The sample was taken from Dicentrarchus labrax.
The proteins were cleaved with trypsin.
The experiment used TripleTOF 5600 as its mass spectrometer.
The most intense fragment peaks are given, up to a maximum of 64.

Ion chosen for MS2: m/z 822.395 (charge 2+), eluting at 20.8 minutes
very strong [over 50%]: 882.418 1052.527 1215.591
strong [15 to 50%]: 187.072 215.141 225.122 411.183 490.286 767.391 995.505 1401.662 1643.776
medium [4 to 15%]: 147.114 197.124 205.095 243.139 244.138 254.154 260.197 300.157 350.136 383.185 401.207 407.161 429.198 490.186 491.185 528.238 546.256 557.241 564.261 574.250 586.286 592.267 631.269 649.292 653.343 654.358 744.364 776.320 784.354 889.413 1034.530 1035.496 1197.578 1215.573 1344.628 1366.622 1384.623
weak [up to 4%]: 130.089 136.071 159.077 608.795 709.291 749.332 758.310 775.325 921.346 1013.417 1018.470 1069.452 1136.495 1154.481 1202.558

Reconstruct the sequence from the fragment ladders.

Precursor record: m/z 822.395 | charge 2+ | neutral mass 1642.775 Da.

y ions, from the C-terminus, starting at water plus a proton (19.018):
y1 147.114: +128.096 = K
y2 260.197: +113.083 = L/I
y4 490.286: +230.089 = perhaps E + T, or M + V (order unknown)
y5 653.343: +163.057 = Y
y6 767.391: +114.048 = N
y7 882.418: +115.027 = D
y8 995.505: +113.087 = L/I
y9 1052.527: +57.022 = G
y10 1215.591: +163.064 = Y
y11 1344.628: +129.037 = E
y12 1401.662: +57.034 = G
From the last y ion up to MH+: 242.12 = perhaps E + L/I, or K + N, or N + Q (order unknown)

Start at 1.007 (a proton) and follow the b series from the N-terminus:
b2 243.139: +242.132 = perhaps E + L/I, or K + N (order unknown)
b3 300.157: +57.018 = G
b4 429.198: +129.041 = E
b5 592.267: +163.069 = Y
b6 649.292: +57.025 = G

Result: <242.132>GEYGLDNY<230.089>LK, incomplete where a mass is shown. I and L are not distinguished.

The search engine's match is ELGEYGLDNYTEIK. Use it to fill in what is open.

242.132 = EL (calculated 242.127)
230.089 = TE (calculated 230.090)
Peptide mass: 1642.773 Da (calculated).

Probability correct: 99%
Peak labels: 130.089 = y1-NH3, 147.114 = y1, 159.077 = internal GE-CO, 187.072 = internal GE, 215.141 = a2, 225.122 = b2-H2O, 243.139 = b2, 260.197 = y2, 300.157 = b3, 350.136 = internal GEY, 401.207 = a4, 411.183 = b4-H2O, 429.198 = b4, 490.286 = y4, 574.250 = b5-H2O, 592.267 = b5, 631.269 = b6-H2O, 649.292 = b6, 653.343 = y5, 744.364 = b7-H2O, 767.391 = y6, 882.418 = y7, 995.505 = y8, 1034.530 = y9-H2O, 1035.496 = y9-NH3, 1052.527 = y9, 1136.495 = b10-H2O, 1154.481 = b10, 1197.578 = y10-H2O, 1215.591 = y10, 1344.628 = y11, 1384.623 = y12-NH3, 1401.662 = y12, 1643.776 = prec